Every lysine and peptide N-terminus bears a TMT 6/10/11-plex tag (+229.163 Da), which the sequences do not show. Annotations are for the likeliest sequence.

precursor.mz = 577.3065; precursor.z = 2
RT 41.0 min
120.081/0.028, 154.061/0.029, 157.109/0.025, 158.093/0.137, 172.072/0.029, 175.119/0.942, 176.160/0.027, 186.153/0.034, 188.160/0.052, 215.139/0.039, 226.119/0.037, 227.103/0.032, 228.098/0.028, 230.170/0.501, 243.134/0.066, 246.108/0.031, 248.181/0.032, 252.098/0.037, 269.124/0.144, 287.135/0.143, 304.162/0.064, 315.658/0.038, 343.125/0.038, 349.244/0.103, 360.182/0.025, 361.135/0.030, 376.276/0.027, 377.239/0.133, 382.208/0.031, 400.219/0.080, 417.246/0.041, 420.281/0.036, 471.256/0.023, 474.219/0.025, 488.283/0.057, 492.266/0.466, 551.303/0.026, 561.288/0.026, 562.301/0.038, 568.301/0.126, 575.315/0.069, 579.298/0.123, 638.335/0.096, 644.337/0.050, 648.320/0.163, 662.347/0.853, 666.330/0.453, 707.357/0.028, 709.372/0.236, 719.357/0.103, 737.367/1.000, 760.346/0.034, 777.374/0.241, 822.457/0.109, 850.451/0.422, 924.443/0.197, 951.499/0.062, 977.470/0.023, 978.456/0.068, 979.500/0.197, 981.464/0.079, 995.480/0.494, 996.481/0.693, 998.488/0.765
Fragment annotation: Imm-F 120.081, y(1)-H2O 157.109, y(1)-NH3 158.093, y(1) 175.119, internal-LE-CO 215.139, internal-SSA-H2O 228.098, intact tag 230.170, internal-LE 243.134, internal-SSA 246.108, y(2)-NH3 287.135, y(2) 304.162, a(1) 349.244, internal-DSSA 361.135, b(1) 377.239, y(3)-NH3 400.219, y(3) 417.246, y(4)-NH3 471.256, y(4) 488.283, b(2) 492.266, a(3) 551.303, b(3)-H2O 561.288, parent-H2O++ 568.301, y(5) 575.315, b(3) 579.298, a(4) 638.335, y(6)-H2O 644.337, b(4)-H2O 648.320, y(6) 662.347, b(4) 666.330, a(5) 709.372, b(5)-H2O 719.357, b(5) 737.367, y(7)-NH3 760.346, y(7) 777.374, a(6) 822.457, b(6) 850.451, a(7) 951.499, b(7) 979.500
Best hit: FDSSALER (prob. 0.99)
Mods: only the fixed ones
Theoretical neutral mass: 1152.5978 Da
Mass error: +0.6 ppm
Matched intensity: 71%
Bond coverage: 7 of 7
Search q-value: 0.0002
Precursor neutral mass: 1152.598 Da
Order taken from the database: none

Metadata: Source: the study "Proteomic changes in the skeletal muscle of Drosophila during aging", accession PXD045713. organism=Drosophila melanogaster. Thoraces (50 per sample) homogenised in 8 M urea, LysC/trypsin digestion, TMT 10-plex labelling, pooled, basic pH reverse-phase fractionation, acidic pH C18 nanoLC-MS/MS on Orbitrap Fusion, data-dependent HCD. Sample conditions: run type: fraction series; strain: w1118; material: thorax (skeletal muscle), male; mixed conditions: age 1 week and 8 weeks; fraction: 14. The proteins underwent trypsin digestion. Fragmentation was carried out by HCD, with Orbitrap Fusion as the instrument.